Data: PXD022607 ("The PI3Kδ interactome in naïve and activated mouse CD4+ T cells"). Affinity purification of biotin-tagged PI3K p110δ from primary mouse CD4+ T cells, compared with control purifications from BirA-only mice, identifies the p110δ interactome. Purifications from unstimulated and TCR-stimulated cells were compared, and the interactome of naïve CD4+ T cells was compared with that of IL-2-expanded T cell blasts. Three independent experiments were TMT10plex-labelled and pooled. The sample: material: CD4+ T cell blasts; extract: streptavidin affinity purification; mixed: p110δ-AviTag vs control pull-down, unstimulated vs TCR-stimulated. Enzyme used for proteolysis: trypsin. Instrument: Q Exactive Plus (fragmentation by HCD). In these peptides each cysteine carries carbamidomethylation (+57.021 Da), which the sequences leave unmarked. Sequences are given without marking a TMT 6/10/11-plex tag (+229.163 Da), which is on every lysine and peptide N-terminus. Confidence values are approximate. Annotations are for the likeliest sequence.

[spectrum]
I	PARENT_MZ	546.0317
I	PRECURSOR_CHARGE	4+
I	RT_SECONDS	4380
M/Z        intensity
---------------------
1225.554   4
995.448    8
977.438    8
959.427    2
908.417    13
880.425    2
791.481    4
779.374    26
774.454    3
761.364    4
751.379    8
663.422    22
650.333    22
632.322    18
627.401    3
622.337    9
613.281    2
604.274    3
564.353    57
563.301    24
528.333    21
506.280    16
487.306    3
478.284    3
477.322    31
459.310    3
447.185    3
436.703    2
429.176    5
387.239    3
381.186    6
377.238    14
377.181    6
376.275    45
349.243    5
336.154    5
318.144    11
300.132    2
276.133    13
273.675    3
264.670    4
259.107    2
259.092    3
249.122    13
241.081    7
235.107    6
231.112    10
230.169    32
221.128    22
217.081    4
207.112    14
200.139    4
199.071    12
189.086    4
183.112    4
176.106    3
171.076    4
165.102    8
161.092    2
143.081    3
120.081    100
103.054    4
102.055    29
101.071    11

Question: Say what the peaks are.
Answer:
- imm Q, 101.071
- imm E, 102.055
- imm F, 120.081
- ST-28 internal, 161.092
- ST-18 internal, 171.076
- ST internal, 189.086
- SE-18 internal, 199.071
- SF-28 internal, 207.112
- SE internal, 217.081
- FT-28 internal, 221.128
- cleaved tag, 230.169
- FT-18 internal, 231.112
- SF internal, 235.107
- EE-18 internal, 241.081
- FT internal, 249.122
- EE internal, 259.092
- y(3)-18(2+), 273.675
- FQ internal, 276.133
- SFT-18 internal, 318.144
- SFT internal, 336.154
- a(1), 349.243
- y(1), 376.275
- TFQ internal, 377.181
- b(1), 377.238
- y(5)-18(2+), 387.239
- y(2)-18, 459.310
- y(2), 477.322
- a(2), 478.284
- b(2), 506.280
- b(3), 563.301
- y(3), 564.353
- a(4), 622.337
- b(4)-18, 632.322
- b(4), 650.333
- y(4), 663.422
- a(5), 751.379
- b(5)-18, 761.364
- y(5)-17, 774.454
- b(5), 779.374
- y(5), 791.481
- a(6), 880.425
- b(6), 908.417
- b(7)-18, 977.438
- b(7), 995.448
- b(9)-18, 1225.554

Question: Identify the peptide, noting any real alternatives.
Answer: FEGSEESFTFQVSTK (0.99)

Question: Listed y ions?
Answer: y1, y2, y3, y4 and y5.